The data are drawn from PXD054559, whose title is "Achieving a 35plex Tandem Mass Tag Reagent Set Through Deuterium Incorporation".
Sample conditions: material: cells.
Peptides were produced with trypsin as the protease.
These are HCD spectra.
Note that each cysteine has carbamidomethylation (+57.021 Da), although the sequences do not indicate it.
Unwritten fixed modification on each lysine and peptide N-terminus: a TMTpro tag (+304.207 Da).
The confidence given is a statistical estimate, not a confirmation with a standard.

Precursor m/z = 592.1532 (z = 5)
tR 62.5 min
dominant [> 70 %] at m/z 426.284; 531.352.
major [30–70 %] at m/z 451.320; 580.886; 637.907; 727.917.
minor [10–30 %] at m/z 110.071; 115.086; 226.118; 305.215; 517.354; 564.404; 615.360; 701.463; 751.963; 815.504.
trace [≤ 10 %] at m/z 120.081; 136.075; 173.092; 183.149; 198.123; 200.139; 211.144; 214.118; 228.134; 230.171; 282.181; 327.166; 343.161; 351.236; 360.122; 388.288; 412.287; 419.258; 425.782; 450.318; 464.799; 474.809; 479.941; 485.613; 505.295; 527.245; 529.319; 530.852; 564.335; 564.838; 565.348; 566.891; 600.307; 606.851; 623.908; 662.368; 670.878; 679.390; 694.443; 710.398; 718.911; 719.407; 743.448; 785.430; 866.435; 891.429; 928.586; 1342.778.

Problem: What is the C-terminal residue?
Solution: Lysine (K)

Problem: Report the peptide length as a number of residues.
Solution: 18 residues in total.

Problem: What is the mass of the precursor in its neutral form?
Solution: Applying (m/z − 1.00728) × 5 yields 2955.730 Da.

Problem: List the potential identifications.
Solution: NKPIVNIDPQTAELNHLK - very strong

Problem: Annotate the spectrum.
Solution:
| m/z | ion |
|---|---|
| 451.320 | y1 |
| 564.404 | y2 |
| 701.463 | y3 |
| 351.236 | y3^2 |
| 815.504 | y4 |
| 928.586 | y5 |
| 464.799 | y5^2 |
| 529.319 | y6^2 |
| 564.838 | y7^2 |
| 615.360 | y8^2 |
| 679.390 | y9^2 |
| 727.917 | y10^2 |
| 485.613 | y10^3 |
| 785.430 | y11^2 |
| 419.258 | b1 |
| 426.284 | b2^2 |
| 474.809 | b3^2 |
| 531.352 | b4^2 |
| 580.886 | b5^2 |
| 637.907 | b6^2 |
| 694.443 | b7^2 |
| 751.963 | b8^2 |
| 606.851 | y8-NH3^2 |
| 670.878 | y9-NH3^2 |
| 718.911 | y10-H2O^2 |
| 719.407 | y10-NH3^2 |
| 743.448 | b8-NH3^2 |
| 173.092 | int TA |
| 183.149 | int PI-CO |
| 198.123 | int PQ-CO |
| 200.139 | int NI-CO |
| 211.144 | int PI |
| 214.118 | int VN |
| 226.118 | int PQ |
| 228.134 | int NI |
| 327.166 | int PQT |
| 343.161 | int NID |
| 527.245 | int PQTAE |
| 110.071 | imm H |
| 305.215 | whole tag |